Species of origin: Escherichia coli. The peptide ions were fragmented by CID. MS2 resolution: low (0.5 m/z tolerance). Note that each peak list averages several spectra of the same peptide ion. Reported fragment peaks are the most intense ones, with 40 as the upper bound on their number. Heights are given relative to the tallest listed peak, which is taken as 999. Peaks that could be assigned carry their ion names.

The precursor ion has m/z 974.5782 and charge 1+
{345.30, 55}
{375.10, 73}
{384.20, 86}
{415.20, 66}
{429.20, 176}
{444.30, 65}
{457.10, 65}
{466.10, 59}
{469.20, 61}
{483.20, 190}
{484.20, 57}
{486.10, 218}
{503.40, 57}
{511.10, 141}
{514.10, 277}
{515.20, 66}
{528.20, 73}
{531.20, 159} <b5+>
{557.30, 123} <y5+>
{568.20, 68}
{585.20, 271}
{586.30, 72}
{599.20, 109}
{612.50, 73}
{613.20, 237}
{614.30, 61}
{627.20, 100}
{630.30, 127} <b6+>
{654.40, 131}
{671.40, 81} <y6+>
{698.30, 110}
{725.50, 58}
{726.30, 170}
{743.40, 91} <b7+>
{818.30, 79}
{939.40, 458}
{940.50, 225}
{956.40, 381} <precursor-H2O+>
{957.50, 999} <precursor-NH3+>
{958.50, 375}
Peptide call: GVFNLVLGR
Confidence: 0.99
Modifications: none
Elemental formula: C45H75N13O11
Monoisotopic mass: 973.5709 Da
Explained intensity: 31%
Bonds covered: 5 of 8
From protein: Lactaldehyde dehydrogenase (aldA, P25553)
Position in protein: 200-208
Species: Escherichia coli
Residues the ladder does not order: G1-F3, G8-R9